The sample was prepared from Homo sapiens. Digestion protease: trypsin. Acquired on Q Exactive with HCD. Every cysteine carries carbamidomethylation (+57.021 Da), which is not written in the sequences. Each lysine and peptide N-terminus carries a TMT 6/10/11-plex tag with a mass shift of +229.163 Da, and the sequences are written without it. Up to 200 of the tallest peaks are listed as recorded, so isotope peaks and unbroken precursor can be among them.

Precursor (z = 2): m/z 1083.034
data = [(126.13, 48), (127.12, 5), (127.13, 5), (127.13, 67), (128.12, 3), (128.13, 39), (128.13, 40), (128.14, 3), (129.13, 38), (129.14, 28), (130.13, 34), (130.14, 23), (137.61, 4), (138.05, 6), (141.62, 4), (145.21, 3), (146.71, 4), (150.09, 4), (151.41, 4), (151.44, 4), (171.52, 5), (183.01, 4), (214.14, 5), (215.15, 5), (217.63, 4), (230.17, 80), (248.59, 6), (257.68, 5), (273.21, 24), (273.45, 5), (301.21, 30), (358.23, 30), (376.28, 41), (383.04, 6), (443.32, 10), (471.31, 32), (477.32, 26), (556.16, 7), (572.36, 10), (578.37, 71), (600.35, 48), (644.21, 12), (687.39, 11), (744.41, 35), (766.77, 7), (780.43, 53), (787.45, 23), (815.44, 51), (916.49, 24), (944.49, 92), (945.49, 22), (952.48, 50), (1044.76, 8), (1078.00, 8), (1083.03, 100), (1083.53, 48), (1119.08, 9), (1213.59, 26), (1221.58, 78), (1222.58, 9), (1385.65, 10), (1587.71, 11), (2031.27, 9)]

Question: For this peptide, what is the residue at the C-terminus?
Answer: Lysine, symbol K.

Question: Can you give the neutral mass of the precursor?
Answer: That works out to 2164.053 Da: (m/z − 1.00728) × 2.

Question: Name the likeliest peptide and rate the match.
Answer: AGLESGAEPGDGDSDTTK
Match confidence: 99%

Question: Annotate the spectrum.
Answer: 126.13 (reporter), 127.12 (reporter), 127.13 (reporter), 127.13 (reporter), 128.12 (reporter), 128.13 (reporter), 128.13 (reporter), 128.14 (reporter), 129.13 (reporter), 129.14 (reporter), 130.13 (reporter), 130.14 (reporter), 230.17 (whole tag), 273.21 (a1), 301.21 (b1), 358.23 (b2), 376.28 (y1), 443.32 (a3), 471.31 (b3), 477.32 (y2), 572.36 (a4), 578.37 (y3), 600.35 (b4), 687.39 (b5), 744.41 (b6), 780.43 (y5), 787.45 (a7), 815.44 (b7), 916.49 (a8), 944.49 (b8), 945.49 (b8 M+1), 952.48 (y7), 1083.03 (precursor++), 1083.53 (precursor++ M+1), 1213.59 (b11), 1221.58 (y10), 1222.58 (y10 M+1), 1385.65 (b13), 1587.71 (b15)

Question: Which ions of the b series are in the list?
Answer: b1, b2, b3, b4, b5, b6, b7, b8, b11, b13 and b15.

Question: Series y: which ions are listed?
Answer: y1, y2, y3, y5, y7 and y10.